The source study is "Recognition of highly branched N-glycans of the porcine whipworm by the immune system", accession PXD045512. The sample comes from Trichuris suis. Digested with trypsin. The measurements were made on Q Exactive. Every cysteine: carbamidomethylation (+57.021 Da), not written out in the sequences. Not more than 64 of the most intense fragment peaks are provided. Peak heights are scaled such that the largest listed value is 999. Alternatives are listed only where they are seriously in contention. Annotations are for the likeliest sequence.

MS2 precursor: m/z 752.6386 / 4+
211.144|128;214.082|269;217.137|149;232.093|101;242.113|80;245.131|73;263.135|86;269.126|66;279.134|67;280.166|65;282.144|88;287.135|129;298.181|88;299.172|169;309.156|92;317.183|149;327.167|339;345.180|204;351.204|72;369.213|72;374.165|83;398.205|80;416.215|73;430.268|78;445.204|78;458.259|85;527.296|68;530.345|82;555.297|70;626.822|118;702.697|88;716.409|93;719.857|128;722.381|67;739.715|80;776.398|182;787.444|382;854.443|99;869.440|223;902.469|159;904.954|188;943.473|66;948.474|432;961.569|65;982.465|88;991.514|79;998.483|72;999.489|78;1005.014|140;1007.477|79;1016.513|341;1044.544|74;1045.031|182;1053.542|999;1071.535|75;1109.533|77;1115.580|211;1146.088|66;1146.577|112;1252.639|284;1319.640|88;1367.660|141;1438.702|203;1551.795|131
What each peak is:
211.144  internal PL
214.082  b(3)-H2O+
232.093  b(3)+
269.126  internal TGQ-H2O
287.135  internal TGQ
317.183  a(4)+
327.167  b(4)-H2O+
345.180  b(4)+
369.213  internal PLSA
374.165  internal STGQ
430.268  a(5)+
458.259  b(5)+
530.345  y(4)+
555.297  internal PLSAW
626.822  y(11)++
702.697  y(19)+++
716.409  y(6)+
719.857  y(13)++
776.398  y(14)++
787.444  y(7)+
869.440  y(15)++
902.469  b(10)+
904.954  y(16)++
948.474  y(17)++
999.489  y(9)-NH3+
1005.014  y(18)++
1016.513  y(9)+
1044.544  b(21)-H2O++
1045.031  b(21)-NH3++
1053.542  b(21)++
1115.580  y(10)+
1146.088  y(21)++
1146.577  b(23)++
1252.639  y(11)+
1367.660  y(12)+
1438.702  y(13)+
1551.795  y(14)+
ID: GSSLIASTGQPLSAWLADHVNDAGENLKR
Match confidence: 99%
Modified residues: none | Calculated monoisotopic mass: 3006.5159 Da | Mass error: +3.1 ppm | Bonds covered: 19 of 28 | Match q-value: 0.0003 | Species: Trichuris suis | Measured neutral mass: 3006.525 Da | Order not shown by the fragments: G1-S3, A6-T8, G9-Q10, G24-E25, N26-R29